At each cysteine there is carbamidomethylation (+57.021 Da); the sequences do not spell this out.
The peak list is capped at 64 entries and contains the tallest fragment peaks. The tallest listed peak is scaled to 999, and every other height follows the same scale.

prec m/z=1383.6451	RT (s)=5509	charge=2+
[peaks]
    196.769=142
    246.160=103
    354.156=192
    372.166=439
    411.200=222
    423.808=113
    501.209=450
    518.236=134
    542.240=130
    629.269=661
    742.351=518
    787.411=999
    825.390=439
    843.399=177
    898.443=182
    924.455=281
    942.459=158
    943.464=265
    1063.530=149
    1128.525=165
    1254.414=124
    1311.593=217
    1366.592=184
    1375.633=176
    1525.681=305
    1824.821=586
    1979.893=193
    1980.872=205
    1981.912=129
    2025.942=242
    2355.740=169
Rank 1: AYHEQLTVGEITNSCFEPANQMVK
Confidence: 90%
Other candidates: none close
Modifications: only the fixed ones | Formula: C119H184N32O40S2 | Monoisotopic mass: 2765.2789 Da | Explained intensity: 74% | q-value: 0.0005 | Protein: Tubulin alpha chain (LOC127378933, A0A8C4IV72) | Organism: Dicentrarchus labrax | Observed mass: 2765.276 Da
Annotation: 787.41 [y7], 629.27 [b5], 1824.82 [y16], 742.35 [b6], 501.21 [b4], 372.17 [b3], 825.39 [b7-H2O], 1525.68 [y13], 924.46 [b8-H2O], 411.20 [PANQ internal], 1979.89 [b17], 354.16 [b3-H2O], 898.44 [y8-H2O], 843.40 [b7], 1128.53 [b10], 942.46 [b8], 1063.53 [y9], 542.24 [PANQM internal]

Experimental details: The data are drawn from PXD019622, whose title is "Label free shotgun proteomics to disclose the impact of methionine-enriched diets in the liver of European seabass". Species of origin: Dicentrarchus labrax. Conditions of this sample: material: liver; time: 85 days of feeding. The protease used was trypsin. Spectra from Q Exactive.